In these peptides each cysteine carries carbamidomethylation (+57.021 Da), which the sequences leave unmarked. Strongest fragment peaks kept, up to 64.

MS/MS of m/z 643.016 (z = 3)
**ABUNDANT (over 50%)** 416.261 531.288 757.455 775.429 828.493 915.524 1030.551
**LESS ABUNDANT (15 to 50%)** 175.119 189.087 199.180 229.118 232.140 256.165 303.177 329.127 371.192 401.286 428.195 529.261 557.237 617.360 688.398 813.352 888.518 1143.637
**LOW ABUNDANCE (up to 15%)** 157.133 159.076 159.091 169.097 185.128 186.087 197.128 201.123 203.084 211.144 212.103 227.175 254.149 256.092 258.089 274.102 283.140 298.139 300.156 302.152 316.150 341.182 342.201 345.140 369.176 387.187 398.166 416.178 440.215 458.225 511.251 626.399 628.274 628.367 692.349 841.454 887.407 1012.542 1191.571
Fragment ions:
175.119 y1 +R
401.286 y3 +LL
617.360 y5 +TD
688.398 y6 +A
775.429 y7 +S
888.518 y8 +I
227.175 b2 +LI
199.180 a2
Sequences that fit:
1) LIPCAVEAGQISATDLLR, probability 90%
Modified residues: only the fixed ones | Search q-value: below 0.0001 | Protein: Riboflavin biosynthesis protein RibD (ribD, Q5LSL3) | Taxon: Ruegeria pomeroyi | Order not fixed by the main ion series: P3-Q10, T14-D15
Further peaks fit a co-eluting peptide: AALDSALLDLAGR (2+, m/z 643.36): y2 232.140, b3 256.165, y3 303.177, b4 371.192, y4 416.261, b5 458.225, b6 529.261, y5 531.288, y7 757.455, y8 828.493, y9 915.524, y10 1030.551, y11 1143.637

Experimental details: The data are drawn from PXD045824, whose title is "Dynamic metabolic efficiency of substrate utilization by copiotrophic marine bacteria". The study covers Alteromonas macleodii and Ruegeria pomeroyi DSS-3. Conditions of this sample: strain: DSS-3; material: cells; medium: acetate. Protein cleavage by trypsin. Spectrometer: Orbitrap Fusion.